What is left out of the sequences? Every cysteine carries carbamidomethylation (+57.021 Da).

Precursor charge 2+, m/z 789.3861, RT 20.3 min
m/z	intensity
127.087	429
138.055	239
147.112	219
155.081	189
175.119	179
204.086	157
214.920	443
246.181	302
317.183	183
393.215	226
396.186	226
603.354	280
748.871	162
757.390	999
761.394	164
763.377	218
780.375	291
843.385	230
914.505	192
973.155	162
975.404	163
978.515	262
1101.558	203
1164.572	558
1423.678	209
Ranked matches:
1. GPTGTGESKCPLM(ox)VK	98%
Modifications: oxidation on M13
Theoretical neutral mass: 1576.7589 Da
Mass error: -0.8 ppm
Protein: Transthyretin (TTR, P02766)
Taxon: Homo sapiens
Stretches of unproven order: G1-P2, T3-T5, G6-E7, S8-K9, P11-L12
Annotation: 147.112 (y(1)), 246.181 (y(2)), 393.215 (y(3)), 603.354 (y(5)), 763.377 (y(6)), 978.515 (y(8)), 1164.572 (y(10)), 1423.678 (y(13)), 155.081 (b(2)), 975.404 (b(10)), 914.505 (y(8)-CH4SO), 396.186 (b(5)-H2O), 127.087 (a(2)), 757.390 (precursor-CH4SO²⁺), 780.375 (precursor-H2O²⁺)

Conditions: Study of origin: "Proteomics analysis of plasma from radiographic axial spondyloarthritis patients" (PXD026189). The sample was taken from Homo sapiens. Sample details: material: depleted plasma; treatment: adalimumab; clinical group: axial spondyloarthritis, responder. Protease: trypsin. Instrument of acquisition: Q Exactive HF.